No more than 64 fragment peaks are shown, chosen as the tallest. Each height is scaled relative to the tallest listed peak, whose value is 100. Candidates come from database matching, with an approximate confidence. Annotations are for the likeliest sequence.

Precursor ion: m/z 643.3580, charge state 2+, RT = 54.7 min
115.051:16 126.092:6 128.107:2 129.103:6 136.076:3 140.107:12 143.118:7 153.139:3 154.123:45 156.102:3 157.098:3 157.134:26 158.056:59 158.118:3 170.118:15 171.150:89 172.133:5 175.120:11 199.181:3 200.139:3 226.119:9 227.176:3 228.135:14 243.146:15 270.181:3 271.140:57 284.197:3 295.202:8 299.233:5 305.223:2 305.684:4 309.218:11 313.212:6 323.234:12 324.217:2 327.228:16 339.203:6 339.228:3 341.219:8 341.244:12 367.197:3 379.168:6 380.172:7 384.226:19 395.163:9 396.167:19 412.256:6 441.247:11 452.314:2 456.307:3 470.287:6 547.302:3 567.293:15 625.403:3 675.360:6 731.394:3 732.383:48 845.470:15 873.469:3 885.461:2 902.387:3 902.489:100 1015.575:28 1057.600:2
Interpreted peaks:
- 902.489: y(8)
- 158.056: b(1)
- 271.140: b(2)
- 732.383: y(6)
- 1015.575: y(9)
- 384.226: b(3)
- 845.470: y(7)
- 243.146: a(2)
- 228.135: internal GLG
- 441.247: b(4)
- 175.120: y(1)
- 341.219: internal LGLG
- 675.360: y(5)
- 547.302: y(4)
- 367.197: b(3)-NH3
- 227.176: internal LL
- 199.181: internal LL-CO
- 284.197: internal LLG
- 885.461: y(8)-NH3
Candidates:
  [+43.0058]-NLLGLGQQMLR (90%)
Error: +3.3 ppm; Matched intensity: 48%; Backbone bonds with an ion: 8 of 10; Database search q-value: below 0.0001; From protein: High affinity cationic amino acid transporter 1 (Slc7a1, Q09143); Protein positions: 5-15; Precursor neutral mass: 1284.701 Da; Residues the ladder does not order: Q8-L10

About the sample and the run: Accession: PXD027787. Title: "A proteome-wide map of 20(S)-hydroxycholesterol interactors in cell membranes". The sample material stems from Mus musculus. The sample: strain: NIH3T3; material: cell lysate; extract: biotinylated 20(S)-hydroxycholesterol probe pulldown. The protease used was trypsin. Fragmentation mode: HCD.